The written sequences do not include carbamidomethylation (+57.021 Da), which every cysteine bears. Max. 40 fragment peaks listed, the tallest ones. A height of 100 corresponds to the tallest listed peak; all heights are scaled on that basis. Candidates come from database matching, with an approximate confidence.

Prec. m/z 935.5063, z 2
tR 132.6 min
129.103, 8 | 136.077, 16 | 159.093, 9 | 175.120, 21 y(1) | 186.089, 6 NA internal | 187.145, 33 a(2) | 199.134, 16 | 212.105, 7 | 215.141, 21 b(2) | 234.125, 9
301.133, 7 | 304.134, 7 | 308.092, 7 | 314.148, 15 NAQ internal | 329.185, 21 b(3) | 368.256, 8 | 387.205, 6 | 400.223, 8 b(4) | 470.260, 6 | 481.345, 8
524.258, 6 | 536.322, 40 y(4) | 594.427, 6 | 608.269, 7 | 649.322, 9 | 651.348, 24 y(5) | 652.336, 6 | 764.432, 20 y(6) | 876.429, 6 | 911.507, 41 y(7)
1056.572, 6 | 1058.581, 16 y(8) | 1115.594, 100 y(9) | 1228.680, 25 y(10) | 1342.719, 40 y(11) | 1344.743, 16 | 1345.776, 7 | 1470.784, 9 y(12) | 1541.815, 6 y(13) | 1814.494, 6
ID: TINAQNLGFFIDTFIR, probability 99%
Mods: none; Formula: C87H132N22O24; Monoisotopic mass: 1868.9785 Da; Intensity explained: 70%; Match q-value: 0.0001; From protein: Misexpression suppressor of KSR, putative (8035131, B7Q304); Protein positions: 222-237; Protein's organism: Ixodes scapularis; Precursor neutral mass: 1868.998 Da; Order not fixed by the main ion series: T1-I2, T13-I15

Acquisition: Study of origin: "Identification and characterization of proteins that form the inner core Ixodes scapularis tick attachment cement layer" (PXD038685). The study covers Ixodes scapularis and Oryctolagus cuniculus. The sample: extract: urea protein extract, trypsin digest. Proteins were digested with trypsin. Measured on Q Exactive HF.